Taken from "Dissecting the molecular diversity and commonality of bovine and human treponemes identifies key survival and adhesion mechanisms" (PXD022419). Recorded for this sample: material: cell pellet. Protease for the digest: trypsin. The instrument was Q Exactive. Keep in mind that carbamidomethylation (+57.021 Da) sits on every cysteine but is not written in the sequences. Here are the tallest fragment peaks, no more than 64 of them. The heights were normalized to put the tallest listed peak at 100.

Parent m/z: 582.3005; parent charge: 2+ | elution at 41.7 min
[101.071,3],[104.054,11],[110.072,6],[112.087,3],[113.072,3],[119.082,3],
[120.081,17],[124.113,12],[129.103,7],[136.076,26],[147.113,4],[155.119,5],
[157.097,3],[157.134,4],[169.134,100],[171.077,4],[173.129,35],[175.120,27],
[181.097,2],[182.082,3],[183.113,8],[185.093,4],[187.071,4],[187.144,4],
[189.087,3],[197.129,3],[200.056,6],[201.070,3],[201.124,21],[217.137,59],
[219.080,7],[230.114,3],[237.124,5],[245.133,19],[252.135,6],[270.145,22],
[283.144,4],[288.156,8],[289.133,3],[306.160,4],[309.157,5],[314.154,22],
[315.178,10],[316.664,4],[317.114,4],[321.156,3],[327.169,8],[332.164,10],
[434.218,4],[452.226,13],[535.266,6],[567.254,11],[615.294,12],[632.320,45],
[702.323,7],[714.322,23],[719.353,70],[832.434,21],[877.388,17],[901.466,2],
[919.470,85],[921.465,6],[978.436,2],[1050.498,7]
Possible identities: {"LMSISPTQMR": 0.99}
Precursor error: +2.2 ppm
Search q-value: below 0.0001
From protein: TPM domain-containing protein (HMPREF9195_01830, A0AA87TEE7)
Location: 9-18
Measured neutral mass: 1162.586 Da
Stretches of unproven order: L1-M2
Peak assignments:
* 175.120 = y1
* 306.160 = y2
* 434.218 = y3
* 535.266 = y4
* 632.320 = y5
* 316.664 = y5++
* 719.353 = y6
* 832.434 = y7
* 919.470 = y8
* 245.133 = b2
* 332.164 = b3
* 289.133 = y2-NH3
* 615.294 = y5-NH3
* 702.323 = y6-NH3
* 901.466 = y8-H2O
* 314.154 = b3-H2O
* 217.137 = a2
* 157.097 = internal SP-CO
* 173.129 = internal SI-CO
* 183.113 = internal SI-H2O
* 185.093 = internal SP
* 201.070 = internal MS-H2O
* 201.124 = internal SI
* 219.080 = internal MS
* 230.114 = internal TQ
* 270.145 = internal SIS-H2O
* 288.156 = internal SIS
* 309.157 = internal PTQ-H2O
* 327.169 = internal PTQ
* 101.071 = imm(Q)
* 104.054 = imm(M)
* 112.087 = imm(R-NH3)